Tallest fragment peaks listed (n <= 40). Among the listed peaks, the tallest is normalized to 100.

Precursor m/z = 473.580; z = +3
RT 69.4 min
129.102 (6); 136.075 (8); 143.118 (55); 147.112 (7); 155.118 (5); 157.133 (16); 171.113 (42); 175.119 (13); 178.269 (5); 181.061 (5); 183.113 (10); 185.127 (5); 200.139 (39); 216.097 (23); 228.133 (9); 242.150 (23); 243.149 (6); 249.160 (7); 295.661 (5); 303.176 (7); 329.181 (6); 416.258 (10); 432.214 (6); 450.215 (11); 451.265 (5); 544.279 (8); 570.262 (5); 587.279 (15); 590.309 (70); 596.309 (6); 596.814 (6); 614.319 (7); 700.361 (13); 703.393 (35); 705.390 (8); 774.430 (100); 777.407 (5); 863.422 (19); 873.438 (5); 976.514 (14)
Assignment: NLSQIYLHSSEK
Chance of being right: 0.99
Modifications: none | Cleavages seen: 7 of 11 | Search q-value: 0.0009 | Observed mass: 1417.718 Da | Stretches of unproven order: N1-L2, S3-Q4, S9-E11
Fragment annotation:
200.139  a2
863.422  y7
587.279  y5
976.514  y8
700.361  y6
450.215  y4
228.133  b2
544.279  y9-17^2+
136.075  imm(Y)
147.112  y1
129.102  y1-18
329.181  int(LSQ)
596.814  y10^2+ isotope
432.214  y7^2+
596.309  y10^2+

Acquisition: The sample: organism: Saccharomyces cerevisiae. The digesting enzyme was trypsin. Fragmentation used: HCD.